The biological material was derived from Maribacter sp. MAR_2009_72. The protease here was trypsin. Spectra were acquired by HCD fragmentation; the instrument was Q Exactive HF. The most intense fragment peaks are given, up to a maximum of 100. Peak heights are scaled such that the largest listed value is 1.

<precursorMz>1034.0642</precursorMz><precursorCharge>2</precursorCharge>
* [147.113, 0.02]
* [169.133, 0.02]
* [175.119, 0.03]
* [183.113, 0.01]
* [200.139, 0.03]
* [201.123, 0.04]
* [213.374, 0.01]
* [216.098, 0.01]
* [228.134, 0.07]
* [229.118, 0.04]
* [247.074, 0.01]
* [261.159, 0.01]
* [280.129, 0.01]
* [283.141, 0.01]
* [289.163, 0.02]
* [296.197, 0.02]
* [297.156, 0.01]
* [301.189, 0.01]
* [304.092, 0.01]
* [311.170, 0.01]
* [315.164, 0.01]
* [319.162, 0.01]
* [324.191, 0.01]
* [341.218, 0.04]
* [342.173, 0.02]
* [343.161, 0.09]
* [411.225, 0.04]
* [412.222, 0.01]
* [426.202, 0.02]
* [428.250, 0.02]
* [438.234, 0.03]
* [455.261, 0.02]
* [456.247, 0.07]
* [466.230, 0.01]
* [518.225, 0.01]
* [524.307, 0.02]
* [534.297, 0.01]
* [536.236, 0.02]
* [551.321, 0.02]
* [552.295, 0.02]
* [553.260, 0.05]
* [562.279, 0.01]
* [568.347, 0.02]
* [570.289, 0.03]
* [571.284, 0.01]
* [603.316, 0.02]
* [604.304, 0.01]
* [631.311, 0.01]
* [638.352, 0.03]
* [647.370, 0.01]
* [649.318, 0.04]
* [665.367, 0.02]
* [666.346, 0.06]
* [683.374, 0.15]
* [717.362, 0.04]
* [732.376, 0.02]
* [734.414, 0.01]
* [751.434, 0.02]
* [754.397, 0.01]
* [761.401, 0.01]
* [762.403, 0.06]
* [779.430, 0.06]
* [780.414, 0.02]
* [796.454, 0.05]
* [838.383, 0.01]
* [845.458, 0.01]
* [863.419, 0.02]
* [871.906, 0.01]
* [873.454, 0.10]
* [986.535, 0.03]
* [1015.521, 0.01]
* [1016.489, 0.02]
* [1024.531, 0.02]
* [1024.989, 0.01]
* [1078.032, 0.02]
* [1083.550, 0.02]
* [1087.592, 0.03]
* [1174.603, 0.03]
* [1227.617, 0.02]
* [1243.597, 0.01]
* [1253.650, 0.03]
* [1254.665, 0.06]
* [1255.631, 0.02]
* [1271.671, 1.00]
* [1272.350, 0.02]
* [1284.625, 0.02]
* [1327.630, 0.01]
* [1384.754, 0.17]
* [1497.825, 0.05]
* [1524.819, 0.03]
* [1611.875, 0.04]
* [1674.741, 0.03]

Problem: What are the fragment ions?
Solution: [(175.12, "y1 +R"), (289.16, "y2 +N"), (603.32, "y5 +SNI"), (717.36, "y6 +N"), (873.45, "y8 +GV"), (986.54, "y9 +I"), (1087.59, "y10 +T"), (1174.60, "y11 +S"), (1271.67, "y12 +P"), (1384.75, "y13 +L"), (1497.83, "y14 +L"), (1611.88, "y15 +N"), (229.12, "b2 +DL"), (343.16, "b3 +N"), (456.25, "b4 +L"), (570.29, "b5 +N"), (683.37, "b6 +L"), (796.45, "b7 +L"), (1253.65, "y12-H2O"), (1254.67, "y12-NH3"), (438.23, "b4-H2O"), (553.26, "b5-NH3"), (665.37, "b6-H2O"), (666.35, "b6-NH3"), (779.43, "b7-NH3"), (201.12, "a2"), (315.16, "a3"), (428.25, "a4"), (200.14, "int(LN-CO)"), (228.13, "int(LN)"), (341.22, "int(LNL)"), (455.26, "int(LNLN)")]

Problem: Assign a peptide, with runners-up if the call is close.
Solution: DLNLNLLPSTIGVNSNINR
Match probability: 99%